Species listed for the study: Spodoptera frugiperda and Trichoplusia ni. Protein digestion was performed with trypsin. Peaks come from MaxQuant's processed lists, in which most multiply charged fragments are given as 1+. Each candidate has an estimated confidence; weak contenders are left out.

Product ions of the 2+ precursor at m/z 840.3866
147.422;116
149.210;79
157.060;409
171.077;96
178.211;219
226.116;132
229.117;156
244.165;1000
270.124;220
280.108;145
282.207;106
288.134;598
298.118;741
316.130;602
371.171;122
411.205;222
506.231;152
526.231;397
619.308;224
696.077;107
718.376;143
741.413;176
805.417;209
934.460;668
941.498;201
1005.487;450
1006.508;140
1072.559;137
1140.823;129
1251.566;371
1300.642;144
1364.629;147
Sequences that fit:
* EWLDMAESVLM(ox)DPK: confident, 99%
Mods: oxidation on M11 | Elemental formula: C73H114N16O25S2 | Error: +0.2 ppm | Matched intensity: 75% | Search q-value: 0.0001 | Protein: Uncharacterized protein LOC113498483 isoform X4 (LOC113498483, A0A7E5W1A3) | Residues: 118-131 | Species: Trichoplusia ni
Fragment assignments: 229.12 = internal LD; 244.17 = y2; 288.13 = a2; 298.12 = b2-H2O; 316.13 = b2; 411.21 = b3-H2O; 506.23 = y4; 526.23 = b4-H2O; 619.31 = y5; 718.38 = y6; 741.41 = y7-CH4SO; 805.42 = y7; 934.46 = y8; 941.50 = y9-CH4SO; 1005.49 = y9; 1251.57 = y11; 1300.64 = y12-CH4SO; 1364.63 = y12